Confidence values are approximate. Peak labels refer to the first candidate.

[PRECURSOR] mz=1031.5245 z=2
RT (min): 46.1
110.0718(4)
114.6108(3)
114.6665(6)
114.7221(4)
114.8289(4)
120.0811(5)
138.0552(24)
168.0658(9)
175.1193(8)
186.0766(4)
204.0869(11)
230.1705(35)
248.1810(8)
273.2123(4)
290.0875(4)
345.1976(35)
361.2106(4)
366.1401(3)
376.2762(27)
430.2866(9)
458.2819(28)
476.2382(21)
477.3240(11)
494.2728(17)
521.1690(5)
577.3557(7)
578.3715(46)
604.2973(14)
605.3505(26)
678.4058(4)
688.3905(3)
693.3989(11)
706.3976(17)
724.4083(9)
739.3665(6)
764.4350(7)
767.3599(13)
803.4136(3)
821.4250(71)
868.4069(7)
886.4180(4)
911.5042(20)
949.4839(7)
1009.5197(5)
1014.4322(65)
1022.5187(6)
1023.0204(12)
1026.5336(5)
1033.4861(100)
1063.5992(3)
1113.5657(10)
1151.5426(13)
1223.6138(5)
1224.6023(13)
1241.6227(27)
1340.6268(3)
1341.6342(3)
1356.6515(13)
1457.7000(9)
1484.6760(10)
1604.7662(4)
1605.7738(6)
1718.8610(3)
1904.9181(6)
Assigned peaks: {"y1 +K[+229.1629]": 376.2762, "y2 +T": 477.3240, "y3 +T": 578.3715, "y4 +D": 693.3989, "y5 +A": 764.4350, "y6 +F": 911.5042, "y7 +D": 1026.5336, "y8 +S": 1113.5657, "y9 +Q": 1241.6227, "y10 +N[+0.9840]": 1356.6515, "y11 +T": 1457.7000, "y12 +F": 1604.7662, "b1 +[+229.1629]-D": 345.1976, "b2 +L": 458.2819, "b3 +F": 605.3505, "b4 +T": 706.3976, "b5 +N[+0.9840]": 821.4250, "b6 +Q": 949.4839, "b8 +SD": 1151.5426, "b11 +FAD": 1484.6760, "y9-H2O": 1223.6138, "y9-NH3": 1224.6023, "b4-H2O": 688.3905, "b5-H2O": 803.4136, "a2": 430.2866, "a3": 577.3557, "a4": 678.4058, "parent-H2O++": 1022.5187, "F immonium": 120.0811, "cleaved tag": 230.1705, "parent-H2O++ iso1": 1023.0204, "y12 iso1": 1605.7738}
Best hit: [+229.1629]-DLFTN[+0.9840]QSDFADTTK[+229.1629] (prob. 0.99)
Chemical formula: C85[13C]8H142N18[15N]2O32
Precursor mass error: +1.8 ppm
Intensity explained: 57%
Protein match: Corticosteroid-binding globulin (Serpina6, Q06770)
Taxon: Mus musculus

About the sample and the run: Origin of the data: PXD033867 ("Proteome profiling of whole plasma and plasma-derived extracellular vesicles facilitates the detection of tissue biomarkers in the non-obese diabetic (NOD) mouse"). The specimen is from Mus musculus. Recorded for this sample: strain: NOD; fraction: HiRIEF fraction 01. The digest was prepared with trypsin. The spectra come from Q Exactive HF, and fragmentation was by HCD.